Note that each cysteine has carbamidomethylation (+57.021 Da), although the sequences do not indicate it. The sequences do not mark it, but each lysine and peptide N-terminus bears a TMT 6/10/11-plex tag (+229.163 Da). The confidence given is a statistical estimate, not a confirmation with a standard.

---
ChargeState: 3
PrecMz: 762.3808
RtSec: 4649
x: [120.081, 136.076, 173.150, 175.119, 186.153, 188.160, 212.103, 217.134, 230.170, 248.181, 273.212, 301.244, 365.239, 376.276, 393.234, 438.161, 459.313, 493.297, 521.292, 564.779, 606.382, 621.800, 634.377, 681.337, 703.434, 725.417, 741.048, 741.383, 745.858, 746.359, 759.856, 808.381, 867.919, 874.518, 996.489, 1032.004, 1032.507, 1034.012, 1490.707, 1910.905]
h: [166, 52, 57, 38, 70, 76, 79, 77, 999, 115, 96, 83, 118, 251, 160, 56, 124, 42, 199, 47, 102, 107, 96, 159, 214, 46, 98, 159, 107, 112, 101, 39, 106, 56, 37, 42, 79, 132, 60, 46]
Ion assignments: {"y1": 376.276, "b1": 393.234, "b2": 521.292, "b3": 634.377, "y2-CH4SO": 459.313, "y4-CH4SO": 703.434, "a1": 365.239, "a2": 493.297, "a3": 606.382, "p-CH4SO+++": 741.048, "Imm-F": 120.081, "Imm-Y": 136.076, "whole tag": 230.170, "p-CH4SO+++ isotope": 741.383}
Peptide call: YQLQSQENFEPFM(+15.99)K with a sodium ion in place of a proton (+21.982 Da) (unlocalised)
Conf.: less likely

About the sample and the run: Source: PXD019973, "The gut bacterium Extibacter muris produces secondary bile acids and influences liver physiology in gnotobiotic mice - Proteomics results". Material from Mus musculus was analysed. Digestion enzyme: trypsin. MS/MS acquired on Q Exactive HF.